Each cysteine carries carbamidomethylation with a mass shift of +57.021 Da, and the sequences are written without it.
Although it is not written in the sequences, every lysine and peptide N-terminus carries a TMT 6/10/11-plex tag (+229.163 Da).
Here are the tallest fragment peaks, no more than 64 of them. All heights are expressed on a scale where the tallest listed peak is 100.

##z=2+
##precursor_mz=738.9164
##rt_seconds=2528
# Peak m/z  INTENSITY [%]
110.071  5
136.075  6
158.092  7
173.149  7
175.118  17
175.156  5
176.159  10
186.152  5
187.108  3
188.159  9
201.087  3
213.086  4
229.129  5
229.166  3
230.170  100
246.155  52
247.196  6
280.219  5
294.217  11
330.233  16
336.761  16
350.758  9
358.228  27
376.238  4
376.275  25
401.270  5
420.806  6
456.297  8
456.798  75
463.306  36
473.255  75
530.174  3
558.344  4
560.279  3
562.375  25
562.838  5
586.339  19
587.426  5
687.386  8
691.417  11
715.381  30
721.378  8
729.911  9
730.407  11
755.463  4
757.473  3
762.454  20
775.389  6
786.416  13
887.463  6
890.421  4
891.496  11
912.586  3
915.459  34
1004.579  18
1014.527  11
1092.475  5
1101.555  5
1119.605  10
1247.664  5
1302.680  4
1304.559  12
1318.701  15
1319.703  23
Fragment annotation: 376.275 -> y1, 463.306 -> y2, 562.375 -> y3, 691.417 -> y4, 762.454 -> y5, 891.496 -> y6, 1004.579 -> y7, 1119.605 -> y8, 358.228 -> b1, 473.255 -> b2, 586.339 -> b3, 715.381 -> b4, 786.416 -> b5, 915.459 -> b6, 1014.527 -> b7, 1101.555 -> b8, 330.233 -> a1, 558.344 -> a3, 687.386 -> a4, 887.463 -> a6, 729.911 -> parent-H2O++, 730.407 -> parent-NH3++, 187.108 -> internal VS, 201.087 -> internal EA, 230.170 -> intact tag
Peptide matches:
#1 QDLEAEVSK	very strong, 99%
PTMs: only the fixed ones
Precursor error: -3.7 ppm
Intensity explained: 58%
Backbone bonds with an ion: 8 of 8
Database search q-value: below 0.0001
Protein's organism: Mus musculus
Order not fixed by the main ion series: none

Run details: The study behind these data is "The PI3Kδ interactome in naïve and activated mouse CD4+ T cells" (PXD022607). organism=Mus musculus. Sample details: material: CD4+ T cell blasts; extract: streptavidin affinity purification; mixed: p110δ-AviTag vs control pull-down, unstimulated vs TCR-stimulated. The proteins underwent trypsin digestion. The instrument was Q Exactive Plus, and the fragmentation method was HCD.